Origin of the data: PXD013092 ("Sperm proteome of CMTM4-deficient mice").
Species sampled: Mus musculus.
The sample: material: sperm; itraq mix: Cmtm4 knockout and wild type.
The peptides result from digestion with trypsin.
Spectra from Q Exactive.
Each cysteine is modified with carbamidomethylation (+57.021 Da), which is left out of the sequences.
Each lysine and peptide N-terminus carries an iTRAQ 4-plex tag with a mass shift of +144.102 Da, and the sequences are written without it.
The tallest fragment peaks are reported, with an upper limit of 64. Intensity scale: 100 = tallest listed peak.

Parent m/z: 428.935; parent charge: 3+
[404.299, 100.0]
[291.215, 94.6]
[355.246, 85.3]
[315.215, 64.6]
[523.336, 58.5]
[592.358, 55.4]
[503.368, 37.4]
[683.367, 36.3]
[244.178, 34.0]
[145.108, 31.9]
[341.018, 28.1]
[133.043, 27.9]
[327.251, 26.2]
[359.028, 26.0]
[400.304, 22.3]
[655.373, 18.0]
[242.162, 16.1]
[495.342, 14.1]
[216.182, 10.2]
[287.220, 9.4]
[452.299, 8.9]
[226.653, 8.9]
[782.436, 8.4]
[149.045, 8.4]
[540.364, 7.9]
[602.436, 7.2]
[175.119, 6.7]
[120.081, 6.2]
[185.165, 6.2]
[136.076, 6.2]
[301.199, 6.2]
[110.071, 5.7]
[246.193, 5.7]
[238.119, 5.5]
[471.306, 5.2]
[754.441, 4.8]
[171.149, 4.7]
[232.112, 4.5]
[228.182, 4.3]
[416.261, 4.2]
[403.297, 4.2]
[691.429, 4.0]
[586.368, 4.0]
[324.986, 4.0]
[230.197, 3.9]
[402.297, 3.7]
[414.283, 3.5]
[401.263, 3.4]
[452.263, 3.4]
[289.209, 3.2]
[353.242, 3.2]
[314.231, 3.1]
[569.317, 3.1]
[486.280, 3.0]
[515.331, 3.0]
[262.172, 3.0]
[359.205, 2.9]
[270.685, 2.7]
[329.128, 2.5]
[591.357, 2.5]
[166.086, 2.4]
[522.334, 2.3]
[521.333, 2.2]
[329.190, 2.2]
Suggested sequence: PIPACVVLK
Chance of being right: 99%
Modified residues: only the fixed ones
Chemical formula: C54[13C]6H105N13[15N]2O13S
Explained intensity: 58%
Bond coverage: 8 of 8
Precursor neutral mass: 1283.783 Da
Fragment assignments: y1 291.215, y2 404.299, y3 503.368, y4 602.436, b1 242.162, b2 355.246, b3 452.299, b4 523.336, b5 683.367, b6 782.436, a2 327.251, a4 495.342, a5 655.373, a6 754.441, int. PAC 329.128, imm(C(cam)) 133.043, cleaved tag 145.108